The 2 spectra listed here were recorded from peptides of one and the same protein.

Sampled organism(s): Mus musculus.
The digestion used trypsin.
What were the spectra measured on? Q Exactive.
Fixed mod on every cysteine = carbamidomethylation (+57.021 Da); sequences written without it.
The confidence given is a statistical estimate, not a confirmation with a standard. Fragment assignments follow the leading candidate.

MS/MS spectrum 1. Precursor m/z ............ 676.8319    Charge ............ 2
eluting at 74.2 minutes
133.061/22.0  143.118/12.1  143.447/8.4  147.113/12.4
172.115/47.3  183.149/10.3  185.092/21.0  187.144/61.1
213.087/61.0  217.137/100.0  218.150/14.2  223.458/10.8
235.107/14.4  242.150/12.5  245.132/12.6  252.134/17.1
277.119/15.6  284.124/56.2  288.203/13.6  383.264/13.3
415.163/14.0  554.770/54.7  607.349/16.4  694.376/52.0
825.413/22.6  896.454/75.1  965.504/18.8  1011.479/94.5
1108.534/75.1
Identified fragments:
y1 +K: 147.113
y2 +A: 218.150
y5 +FEL: 607.349
y6 +S: 694.376
y7 +M: 825.413
y8 +A: 896.454
y9 +D: 1011.479
y10 +P: 1108.534
y10++: 554.770
b2 +ML: 245.132
a2: 217.137
internal PD-CO: 185.092
internal PD: 213.087
internal SF: 235.107
internal FE: 277.119
internal PDA: 284.124
internal PDAM: 415.163
Best hit: MLPDAMSFELAK
Posterior probability: 99%

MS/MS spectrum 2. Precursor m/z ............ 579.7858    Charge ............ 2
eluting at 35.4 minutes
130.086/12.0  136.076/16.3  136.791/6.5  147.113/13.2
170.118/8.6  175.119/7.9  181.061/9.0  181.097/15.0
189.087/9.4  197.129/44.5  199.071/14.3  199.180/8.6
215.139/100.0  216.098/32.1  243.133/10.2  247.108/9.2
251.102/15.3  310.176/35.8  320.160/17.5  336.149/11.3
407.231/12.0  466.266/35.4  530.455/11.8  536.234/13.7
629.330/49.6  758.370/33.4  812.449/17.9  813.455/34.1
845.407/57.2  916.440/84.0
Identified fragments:
y1 +K: 147.113
y2 +Y: 310.176
y3 +K(+27.99): 466.266
y4 +Y: 629.330
y5 +E: 758.370
y6 +S: 845.407
y7 +A: 916.440
b2 +EI: 243.133
y1-NH3: 130.086
a2: 215.139
internal YK(+27.99): 320.160
internal SEYK(+27.99): 536.234
Imm-Y: 136.076
Best hit: EIASEYK(+27.99)YK
Posterior probability: 90%

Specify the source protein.
Nebulin (Neb, A0A571BF58).